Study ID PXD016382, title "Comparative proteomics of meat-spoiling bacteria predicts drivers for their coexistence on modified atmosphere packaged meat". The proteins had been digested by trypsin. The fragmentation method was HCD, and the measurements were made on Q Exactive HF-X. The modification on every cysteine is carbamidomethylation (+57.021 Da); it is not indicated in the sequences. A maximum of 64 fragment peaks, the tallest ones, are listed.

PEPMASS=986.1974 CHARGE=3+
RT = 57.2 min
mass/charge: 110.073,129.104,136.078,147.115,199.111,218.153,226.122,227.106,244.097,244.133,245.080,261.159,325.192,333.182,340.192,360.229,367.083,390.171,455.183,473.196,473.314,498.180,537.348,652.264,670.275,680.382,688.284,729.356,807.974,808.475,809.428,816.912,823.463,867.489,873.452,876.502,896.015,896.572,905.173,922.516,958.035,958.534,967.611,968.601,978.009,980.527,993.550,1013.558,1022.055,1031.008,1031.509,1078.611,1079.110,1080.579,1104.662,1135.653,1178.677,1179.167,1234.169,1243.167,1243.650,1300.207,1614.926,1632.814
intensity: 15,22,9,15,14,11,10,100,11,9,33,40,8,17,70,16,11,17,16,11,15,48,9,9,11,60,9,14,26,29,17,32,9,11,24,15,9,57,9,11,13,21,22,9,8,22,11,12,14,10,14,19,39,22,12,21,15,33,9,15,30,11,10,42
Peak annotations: [(147.12, "y1 +K"), (261.16, "y2 +N"), (360.23, "y3 +V"), (473.31, "y4 +L"), (896.57, "y9"), (967.61, "y10 +A"), (1104.66, "y11 +H"), (1614.93, "y15"), (807.97, "y15++"), (876.50, "y16++ +H"), (958.04, "y17++ +Y"), (1022.06, "y18++ +Q"), (1078.61, "y19++ +L"), (1178.68, "y21++ +SL"), (1300.21, "y23++ +DQ"), (245.08, "b2 +ED"), (473.20, "b4 +LD"), (688.28, "b6 +QS"), (1031.01, "b17++"), (129.10, "y1-H2O"), (244.13, "y2-NH3"), (1013.56, "y18-NH3++"), (1234.17, "y22-NH3++"), (455.18, "b4-H2O"), (670.28, "b6-H2O"), (980.53, "precursor-NH3+++"), (325.19, "int. PNL"), (537.35, "int. PVGAVL"), (110.07, "imm(H)"), (136.08, "imm(Y)"), (808.48, "y15++ isotope"), (958.53, "y17++ isotope"), (1031.51, "b17++ isotope"), (1079.11, "y19++ isotope")]
Top candidate: EDLDQSLLQYHPNLWHAPVGAVLVNK
ID confidence: very strong, 99%
Modified residues: none
Error: +15.6 ppm
Matched intensity: 47%
Backbone bonds with an ion: 17 of 25
From protein: bis(5'-nucleosyl)-tetraphosphatase (symmetrical) (yqeK, A0A1D2LGG1)
Position in protein: 68-93
Organism: Brochothrix thermosphacta
Observed mass: 2955.570 Da
Order not fixed by the main ion series: E1-D2, P12-W15, P18-V22